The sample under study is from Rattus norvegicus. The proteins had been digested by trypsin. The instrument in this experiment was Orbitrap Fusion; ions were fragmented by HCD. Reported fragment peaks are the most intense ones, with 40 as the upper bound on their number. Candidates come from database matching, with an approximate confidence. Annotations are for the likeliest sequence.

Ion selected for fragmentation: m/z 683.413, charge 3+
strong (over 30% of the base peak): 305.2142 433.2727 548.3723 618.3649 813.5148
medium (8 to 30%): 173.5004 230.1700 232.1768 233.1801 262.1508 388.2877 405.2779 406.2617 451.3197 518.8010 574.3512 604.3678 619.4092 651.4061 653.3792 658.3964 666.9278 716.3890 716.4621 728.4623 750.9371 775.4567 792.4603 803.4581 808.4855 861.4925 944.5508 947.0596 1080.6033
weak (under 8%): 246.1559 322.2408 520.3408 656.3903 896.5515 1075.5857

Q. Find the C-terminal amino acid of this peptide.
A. Lysine (K).

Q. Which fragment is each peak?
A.
- y1, 451.3197
- y2, 548.3723
- y3, 619.4092
- y4, 716.4621
- y5, 813.5148
- y7++, 666.9278
- y10++, 808.4855
- b1, 433.2727
- b4, 716.3890
- b6++, 618.3649
- b9++, 750.9371
- a1, 405.2779
- SK(+304.21) internal, 520.3408
- PADSK(+304.21) internal, 803.4581
- whole tag, 305.2142

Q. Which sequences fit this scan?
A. (+304.21)-QPADSK(+304.21)PPAPK(+304.21)
Confidence in the match: secure, 99%

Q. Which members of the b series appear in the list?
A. b1, b4, b6 and b9.

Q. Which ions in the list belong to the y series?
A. y1, y2, y3, y4, y5, y7 and y10.

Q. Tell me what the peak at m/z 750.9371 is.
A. The peak at m/z 750.9371 is b9++: the first 9 residues (QPADSKPPA), charge 2+.

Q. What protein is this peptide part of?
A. Choline O-acetyltransferase (Chat, P32738), residues 618 to 628.